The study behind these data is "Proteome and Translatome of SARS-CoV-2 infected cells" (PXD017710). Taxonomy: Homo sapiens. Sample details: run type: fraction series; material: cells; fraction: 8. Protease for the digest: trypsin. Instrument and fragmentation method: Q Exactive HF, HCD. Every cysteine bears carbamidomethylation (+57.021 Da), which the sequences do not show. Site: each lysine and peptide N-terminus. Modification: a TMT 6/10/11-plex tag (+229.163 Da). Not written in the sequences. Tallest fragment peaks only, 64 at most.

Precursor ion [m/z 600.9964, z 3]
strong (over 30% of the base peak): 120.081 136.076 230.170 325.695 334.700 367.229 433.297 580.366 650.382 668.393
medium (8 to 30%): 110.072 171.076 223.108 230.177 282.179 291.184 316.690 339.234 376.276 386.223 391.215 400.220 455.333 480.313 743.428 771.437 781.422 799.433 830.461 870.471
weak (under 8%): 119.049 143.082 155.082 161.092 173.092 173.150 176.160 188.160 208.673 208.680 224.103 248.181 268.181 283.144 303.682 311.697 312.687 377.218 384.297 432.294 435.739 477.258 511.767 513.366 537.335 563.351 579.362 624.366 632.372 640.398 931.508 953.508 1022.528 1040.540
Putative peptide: HLTSMATSYFGK
Conf.: confident, 99%
Mods: only the fixed ones
Elemental formula: C76[13C]8H131N17[15N]2O22S
Mass error: +1.5 ppm
Matched intensity: 80%
Assignments:
  110.072 imm. H
  120.081 imm. F
  136.076 imm. Y
  155.082 internal AT-H2O
  173.092 internal AT
  230.170 tag ion
  282.179 b3-H2O++
  291.184 b3++
  325.695 b4-H2O++
  334.700 b4++
  339.234 a1
  367.229 b1
  376.276 y1
  391.215 b5-H2O++
  400.220 b5++
  433.297 y2
  435.739 b6++
  477.258 b7-H2O++
  480.313 b2
  563.351 b3-H2O
  580.366 y3
  640.398 a4
  650.382 b4-H2O
  668.393 b4
  743.428 y4
  771.437 a5
  781.422 b5-H2O
  799.433 b5
  830.461 y5
  870.471 b6
  931.508 y6
  953.508 b7-H2O
  1040.540 b8-H2O